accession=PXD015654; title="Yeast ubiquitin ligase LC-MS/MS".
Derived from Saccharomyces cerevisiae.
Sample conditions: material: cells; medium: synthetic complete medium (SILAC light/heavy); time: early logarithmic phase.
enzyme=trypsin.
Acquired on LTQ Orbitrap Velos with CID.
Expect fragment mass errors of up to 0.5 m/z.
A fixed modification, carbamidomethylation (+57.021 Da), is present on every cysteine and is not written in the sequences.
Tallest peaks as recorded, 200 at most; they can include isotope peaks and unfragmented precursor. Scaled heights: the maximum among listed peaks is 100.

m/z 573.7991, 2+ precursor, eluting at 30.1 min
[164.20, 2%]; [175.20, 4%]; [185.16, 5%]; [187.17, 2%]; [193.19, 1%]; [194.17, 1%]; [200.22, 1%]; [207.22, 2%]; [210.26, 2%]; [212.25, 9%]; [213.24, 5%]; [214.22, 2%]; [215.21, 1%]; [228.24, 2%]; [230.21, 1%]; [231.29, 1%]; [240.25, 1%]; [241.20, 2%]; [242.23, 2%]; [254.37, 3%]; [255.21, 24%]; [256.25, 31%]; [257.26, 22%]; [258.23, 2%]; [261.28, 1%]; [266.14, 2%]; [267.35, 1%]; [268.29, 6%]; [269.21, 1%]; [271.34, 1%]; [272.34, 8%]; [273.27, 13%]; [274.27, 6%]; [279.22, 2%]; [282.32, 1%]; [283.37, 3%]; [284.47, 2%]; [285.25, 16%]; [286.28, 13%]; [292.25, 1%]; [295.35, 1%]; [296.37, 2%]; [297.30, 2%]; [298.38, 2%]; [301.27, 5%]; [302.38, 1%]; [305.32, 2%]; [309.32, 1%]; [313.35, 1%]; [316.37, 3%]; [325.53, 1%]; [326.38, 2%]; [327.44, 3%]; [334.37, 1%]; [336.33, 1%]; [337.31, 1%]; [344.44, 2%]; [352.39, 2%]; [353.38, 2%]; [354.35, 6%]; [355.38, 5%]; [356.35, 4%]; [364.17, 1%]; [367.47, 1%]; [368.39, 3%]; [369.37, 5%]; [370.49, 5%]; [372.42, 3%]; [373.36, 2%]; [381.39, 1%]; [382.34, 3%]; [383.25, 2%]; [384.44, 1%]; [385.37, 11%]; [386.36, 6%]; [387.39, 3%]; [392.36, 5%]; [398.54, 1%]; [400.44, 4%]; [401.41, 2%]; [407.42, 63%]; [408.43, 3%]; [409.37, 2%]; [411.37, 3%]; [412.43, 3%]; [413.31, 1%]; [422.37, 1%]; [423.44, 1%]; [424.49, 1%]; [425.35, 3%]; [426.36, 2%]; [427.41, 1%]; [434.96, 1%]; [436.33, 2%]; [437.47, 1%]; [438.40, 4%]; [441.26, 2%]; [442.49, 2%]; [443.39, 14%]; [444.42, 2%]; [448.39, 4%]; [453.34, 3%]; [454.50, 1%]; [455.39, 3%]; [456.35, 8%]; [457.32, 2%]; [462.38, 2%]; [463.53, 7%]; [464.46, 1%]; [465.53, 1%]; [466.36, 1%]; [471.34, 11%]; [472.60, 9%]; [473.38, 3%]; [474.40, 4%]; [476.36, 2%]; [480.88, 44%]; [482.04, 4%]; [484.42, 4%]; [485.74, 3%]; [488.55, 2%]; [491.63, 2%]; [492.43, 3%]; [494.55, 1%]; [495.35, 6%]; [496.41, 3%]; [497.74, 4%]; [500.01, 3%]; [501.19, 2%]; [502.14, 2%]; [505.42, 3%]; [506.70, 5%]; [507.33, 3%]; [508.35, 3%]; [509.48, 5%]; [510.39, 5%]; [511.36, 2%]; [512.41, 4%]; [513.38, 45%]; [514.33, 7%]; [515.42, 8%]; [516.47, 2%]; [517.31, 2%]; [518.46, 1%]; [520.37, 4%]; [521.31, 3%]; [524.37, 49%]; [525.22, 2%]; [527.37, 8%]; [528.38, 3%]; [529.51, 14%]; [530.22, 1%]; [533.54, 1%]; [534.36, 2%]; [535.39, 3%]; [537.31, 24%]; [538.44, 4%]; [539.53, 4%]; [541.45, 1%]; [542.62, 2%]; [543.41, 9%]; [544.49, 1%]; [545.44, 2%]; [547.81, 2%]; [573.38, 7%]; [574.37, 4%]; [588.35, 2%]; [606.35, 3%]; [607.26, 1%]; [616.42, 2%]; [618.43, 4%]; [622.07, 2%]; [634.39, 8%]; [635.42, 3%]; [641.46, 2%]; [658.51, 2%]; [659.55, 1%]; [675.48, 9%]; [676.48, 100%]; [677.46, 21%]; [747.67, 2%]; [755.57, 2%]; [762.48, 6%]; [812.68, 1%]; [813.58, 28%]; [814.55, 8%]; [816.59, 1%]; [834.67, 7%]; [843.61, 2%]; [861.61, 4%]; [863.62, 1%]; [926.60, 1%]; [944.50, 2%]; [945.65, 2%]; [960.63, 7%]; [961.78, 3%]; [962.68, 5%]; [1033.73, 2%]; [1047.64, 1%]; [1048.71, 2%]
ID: VSFHYQVTR(+10) (very high)
Modifications: a heavy SILAC label on R9 | Chemical formula: C46[13C]6H77N11[15N]4O14 | Mass error: -1.8 ppm | Backbone bonds with an ion: 8 of 8 | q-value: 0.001 | Protein match: Low specificity L-threonine aldolase (GLY1, P37303) | Taxon: Saccharomyces cerevisiae | Observed mass: 1145.584 Da
Labelled peaks:
185.16 y1
268.29 y2-H2O
286.28 y2
385.37 y3
407.42 y6 2+
453.34 b4-H2O
471.34 b4
480.88 y7 2+
495.35 y4-H2O
513.38 y4
514.33 y4 isotope
515.42 y8-H2O 2+
524.37 y8 2+
616.42 b5-H2O
634.39 b5
635.42 b5 isotope
676.48 y5
677.46 y5 isotope
762.48 b6
813.58 y6
814.55 y6 isotope
861.61 b7
960.63 y7
961.78 y7 isotope